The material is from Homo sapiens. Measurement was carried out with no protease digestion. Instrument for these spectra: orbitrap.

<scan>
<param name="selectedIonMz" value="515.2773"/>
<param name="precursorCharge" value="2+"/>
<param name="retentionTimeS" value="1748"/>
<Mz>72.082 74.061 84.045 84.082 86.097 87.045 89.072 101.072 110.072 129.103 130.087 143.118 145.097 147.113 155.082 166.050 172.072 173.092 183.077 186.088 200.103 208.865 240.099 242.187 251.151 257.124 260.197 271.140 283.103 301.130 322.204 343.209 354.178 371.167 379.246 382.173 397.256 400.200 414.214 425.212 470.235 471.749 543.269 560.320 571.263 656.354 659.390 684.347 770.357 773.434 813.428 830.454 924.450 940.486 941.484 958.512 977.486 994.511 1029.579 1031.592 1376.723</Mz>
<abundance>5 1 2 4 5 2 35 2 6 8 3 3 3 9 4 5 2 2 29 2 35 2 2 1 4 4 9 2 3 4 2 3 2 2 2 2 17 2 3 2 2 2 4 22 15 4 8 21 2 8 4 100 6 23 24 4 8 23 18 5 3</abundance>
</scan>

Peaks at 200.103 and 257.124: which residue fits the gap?
The peaks are 57.021 apart, matching glycine (G) with residue mass 57.021.

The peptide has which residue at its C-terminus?
K, lysine.

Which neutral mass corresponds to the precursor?
The neutral mass is 1028.540 Da, from (m/z − 1.00728) × 2.

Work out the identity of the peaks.
147.113 y1; 260.197 y2; 397.256 y3; 560.320 y4; 659.390 y5; 773.434 y6; 830.454 y7; 958.512 y8; 200.103 b2; 257.124 b3; 371.167 b4; 470.235 b5; 770.357 b7; 129.103 y1-H2O; 130.087 y1-NH3; 242.187 y2-H2O; 379.246 y3-H2O; 813.428 y7-NH3; 941.484 y8-NH3; 183.077 b2-NH3; 240.099 b3-NH3; 172.072 int(GN); 186.088 int(QG); 251.151 int(HL); 271.140 int(GNV); 301.130 int(YH); 400.200 int(VYH); 414.214 int(YHL); 72.082 imm V; 84.045 imm Q-NH3; 84.082 imm K-NH3; 86.097 imm L/I; 101.072 imm Q; 110.072 imm H

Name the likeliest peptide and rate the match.
AQGNVYHLK (prob. 99%)

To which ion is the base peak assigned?
The ion observed at m/z 830.454 is y7. It represents the last 7 residues (GNVYHLK), charge 1+.

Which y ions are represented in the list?
y1, y2, y3, y4, y5, y6, y7 and y8.

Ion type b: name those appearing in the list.
b2, b3, b4, b5 and b7.

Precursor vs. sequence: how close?
The error is -0.3 ppm relative to the theoretical m/z of 515.2774.